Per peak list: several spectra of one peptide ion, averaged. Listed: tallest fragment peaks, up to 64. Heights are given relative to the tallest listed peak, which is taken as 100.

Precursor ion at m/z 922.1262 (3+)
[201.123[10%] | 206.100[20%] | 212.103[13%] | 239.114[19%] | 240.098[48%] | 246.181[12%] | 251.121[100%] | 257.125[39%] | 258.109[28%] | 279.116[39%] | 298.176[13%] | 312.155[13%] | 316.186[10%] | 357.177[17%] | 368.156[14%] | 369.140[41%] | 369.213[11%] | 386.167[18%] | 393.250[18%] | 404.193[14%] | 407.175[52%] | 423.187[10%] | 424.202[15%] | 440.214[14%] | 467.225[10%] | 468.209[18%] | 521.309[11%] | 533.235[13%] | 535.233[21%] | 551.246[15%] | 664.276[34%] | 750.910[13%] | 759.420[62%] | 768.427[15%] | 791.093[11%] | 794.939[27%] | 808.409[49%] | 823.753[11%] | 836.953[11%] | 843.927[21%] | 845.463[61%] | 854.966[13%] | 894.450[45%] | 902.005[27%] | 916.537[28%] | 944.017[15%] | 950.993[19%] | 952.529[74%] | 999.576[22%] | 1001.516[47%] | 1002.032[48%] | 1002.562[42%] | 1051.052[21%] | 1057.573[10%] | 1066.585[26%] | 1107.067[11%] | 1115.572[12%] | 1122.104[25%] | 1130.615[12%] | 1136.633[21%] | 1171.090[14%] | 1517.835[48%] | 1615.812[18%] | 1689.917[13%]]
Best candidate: MFQQEVTITAPNGLH(ph)TRPAAQFVK [99%]
PTMs: phosphorylation on H15; Calculated monoisotopic mass: 2763.3568 Da; Matched intensity: 46%; Species: Escherichia coli; Residues whose order the peaks leave open: M1-F2, P11-T16, R17-A20, V23-K24
Marked peaks: 246.181 is y2, 251.121 is a2, 279.116 is b2, 298.176 is int(TIT-H2O), 316.186 is int(TIT), 357.177 is int(QEV), 368.156 is int(QQE-H2O), 386.167 is int(QQE), 393.250 is y3, 404.193 is int(FQQ), 407.175 is b3, 521.309 is y4, 533.235 is int(FQQE), 535.233 is b4, 664.276 is b5, 808.409 is y14++, 843.927 is y15++, 894.450 is y16++, 916.537 is y8, 950.993 is y17++, 999.576 is y9-H2O, 1001.516 is y18++, 1002.032 is y18++ iso1, 1051.052 is y19++, 1107.067 is y20-NH3++, 1115.572 is y20++, 1171.090 is y21-NH3++, 1615.812 is y14

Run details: Sample: Escherichia coli. Fragmentation by HCD.